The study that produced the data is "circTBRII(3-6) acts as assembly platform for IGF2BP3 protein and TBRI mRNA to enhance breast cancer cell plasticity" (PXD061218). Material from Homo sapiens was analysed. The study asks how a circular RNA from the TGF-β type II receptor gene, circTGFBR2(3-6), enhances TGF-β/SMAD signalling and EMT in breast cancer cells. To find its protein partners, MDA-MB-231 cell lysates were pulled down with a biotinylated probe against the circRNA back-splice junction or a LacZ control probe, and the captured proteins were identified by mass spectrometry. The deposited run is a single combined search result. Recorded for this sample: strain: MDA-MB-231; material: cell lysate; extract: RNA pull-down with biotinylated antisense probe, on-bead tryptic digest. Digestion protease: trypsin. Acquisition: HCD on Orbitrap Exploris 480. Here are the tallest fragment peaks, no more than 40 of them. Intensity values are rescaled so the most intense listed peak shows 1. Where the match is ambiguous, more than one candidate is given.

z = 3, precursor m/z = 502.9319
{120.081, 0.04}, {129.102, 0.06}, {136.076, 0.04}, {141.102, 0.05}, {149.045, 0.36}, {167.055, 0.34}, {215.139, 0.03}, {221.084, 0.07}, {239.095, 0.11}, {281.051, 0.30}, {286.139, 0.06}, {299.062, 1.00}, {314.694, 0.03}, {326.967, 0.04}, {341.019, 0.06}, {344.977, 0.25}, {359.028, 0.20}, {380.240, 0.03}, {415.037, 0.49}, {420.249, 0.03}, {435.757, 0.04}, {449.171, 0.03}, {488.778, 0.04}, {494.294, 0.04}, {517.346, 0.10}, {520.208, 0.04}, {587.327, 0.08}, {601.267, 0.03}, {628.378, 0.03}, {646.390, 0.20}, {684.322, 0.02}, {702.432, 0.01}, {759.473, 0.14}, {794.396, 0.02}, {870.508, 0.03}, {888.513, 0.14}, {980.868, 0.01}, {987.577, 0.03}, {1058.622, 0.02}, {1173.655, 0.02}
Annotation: y4 at 517.346, y5 +E at 646.390, y6 +I at 759.473, y6(2+) at 380.240, y7 +E at 888.513, y8 +V at 987.577, y8(2+) at 494.294, y9 +A at 1058.622, y10 +D at 1173.655, y10(2+) at 587.327, b4 at 449.171, b5 +A at 520.208, y1-H2O at 129.102, y5-H2O at 628.378, y5-H2O(2+) at 314.694, y7-H2O at 870.508, y7-H2O(2+) at 435.757, b6-H2O at 601.267, b7-CH4SO at 684.322, int(VDA) at 286.139
Candidates:
1) M[Oxidation]SVDAVEIETLRK [0.99]
Molecular formula: C63H111N17O23S
Bond coverage: 7 of 12
From protein: General transcription factor II-I (GTF2I, P78347)
Residues: 102-114
Species: Homo sapiens
Observed mass: 1505.774 Da
Order not fixed by the main ion series: M1-V3, T10-K13